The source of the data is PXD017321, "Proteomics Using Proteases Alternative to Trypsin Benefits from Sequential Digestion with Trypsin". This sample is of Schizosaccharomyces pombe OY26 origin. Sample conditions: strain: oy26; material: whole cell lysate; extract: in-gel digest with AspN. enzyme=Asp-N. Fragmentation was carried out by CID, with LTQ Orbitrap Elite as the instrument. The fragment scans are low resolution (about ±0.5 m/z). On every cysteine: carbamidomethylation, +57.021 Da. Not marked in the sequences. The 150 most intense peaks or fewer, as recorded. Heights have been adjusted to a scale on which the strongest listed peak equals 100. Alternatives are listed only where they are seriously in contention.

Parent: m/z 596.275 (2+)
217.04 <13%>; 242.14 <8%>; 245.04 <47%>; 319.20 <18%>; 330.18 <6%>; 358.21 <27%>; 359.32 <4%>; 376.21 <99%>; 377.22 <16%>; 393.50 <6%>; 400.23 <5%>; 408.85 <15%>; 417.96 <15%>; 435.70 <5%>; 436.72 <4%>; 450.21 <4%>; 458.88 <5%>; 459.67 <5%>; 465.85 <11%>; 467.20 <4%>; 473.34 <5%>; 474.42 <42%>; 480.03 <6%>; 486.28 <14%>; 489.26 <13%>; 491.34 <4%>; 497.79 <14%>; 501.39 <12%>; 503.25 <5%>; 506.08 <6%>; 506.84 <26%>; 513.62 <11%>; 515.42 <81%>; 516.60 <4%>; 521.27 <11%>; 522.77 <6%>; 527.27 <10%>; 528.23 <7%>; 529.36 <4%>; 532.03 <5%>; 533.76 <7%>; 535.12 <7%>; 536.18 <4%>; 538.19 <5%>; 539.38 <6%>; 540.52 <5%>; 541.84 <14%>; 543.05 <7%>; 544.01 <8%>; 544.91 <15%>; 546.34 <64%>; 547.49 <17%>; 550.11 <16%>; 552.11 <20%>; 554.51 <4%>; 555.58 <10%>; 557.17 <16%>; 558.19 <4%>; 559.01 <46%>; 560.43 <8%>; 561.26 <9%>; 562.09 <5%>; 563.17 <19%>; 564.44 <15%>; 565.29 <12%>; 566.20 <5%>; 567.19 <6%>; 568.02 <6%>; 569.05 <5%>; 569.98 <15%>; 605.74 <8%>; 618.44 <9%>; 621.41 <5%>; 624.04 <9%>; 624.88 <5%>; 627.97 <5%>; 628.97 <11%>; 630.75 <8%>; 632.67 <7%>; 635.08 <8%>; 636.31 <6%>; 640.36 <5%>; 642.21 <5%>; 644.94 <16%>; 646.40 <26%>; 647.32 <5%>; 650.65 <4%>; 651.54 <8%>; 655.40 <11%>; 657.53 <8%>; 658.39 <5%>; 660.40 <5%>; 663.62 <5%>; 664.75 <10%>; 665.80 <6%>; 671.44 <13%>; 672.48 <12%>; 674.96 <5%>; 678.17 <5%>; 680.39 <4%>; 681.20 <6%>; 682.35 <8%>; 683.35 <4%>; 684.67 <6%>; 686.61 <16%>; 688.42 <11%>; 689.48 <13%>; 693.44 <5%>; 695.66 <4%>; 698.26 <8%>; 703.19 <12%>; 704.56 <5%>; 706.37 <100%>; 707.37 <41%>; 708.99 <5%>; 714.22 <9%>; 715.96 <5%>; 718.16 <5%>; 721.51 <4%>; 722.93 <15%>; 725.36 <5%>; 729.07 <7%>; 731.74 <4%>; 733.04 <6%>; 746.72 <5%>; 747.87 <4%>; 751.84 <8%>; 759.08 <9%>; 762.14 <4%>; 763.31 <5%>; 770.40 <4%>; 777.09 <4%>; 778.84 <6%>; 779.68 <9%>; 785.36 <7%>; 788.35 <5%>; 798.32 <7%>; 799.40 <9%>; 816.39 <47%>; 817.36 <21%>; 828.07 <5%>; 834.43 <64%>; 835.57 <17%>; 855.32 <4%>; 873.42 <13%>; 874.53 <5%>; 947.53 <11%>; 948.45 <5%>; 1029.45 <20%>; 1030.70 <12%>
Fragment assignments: 319.20 is y3 +RSG | 376.21 is y4 +G | 489.26 is y5 +L | 546.34 is y6 +G | 706.37 is y7 +C | 834.43 is y8 +Q | 417.96 is y8++ | 947.53 is y9 +I | 474.42 is y9++ | 245.04 is b2 +DE | 358.21 is b3 +I | 486.28 is b4 +Q | 646.40 is b5 +C | 816.39 is b7 +GL | 873.42 is b8 +G | 1029.45 is b9 +R | 515.42 is b9++ | 559.01 is b10++ +S | 799.40 is b7-NH3 | 217.04 is a2 | 330.18 is a3 | 359.32 is b3 isotope | 377.22 is y4 isotope | 547.49 is y6 isotope | 647.32 is b5 isotope | 707.37 is y7 isotope | 835.57 is y8 isotope | 874.53 is b8 isotope | 948.45 is y9 isotope
Best match: DEIQCGLGRSG (almost certain, 99%)
Modifications: only the fixed ones | Calculated monoisotopic mass: 1190.5350 Da | Matched intensity: 48% | Backbone bonds with an ion: 9 of 10 | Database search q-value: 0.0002 | Source protein: Probable acetylornithine aminotransferase, mitochondrial (arg1, O74548) | Species: Schizosaccharomyces pombe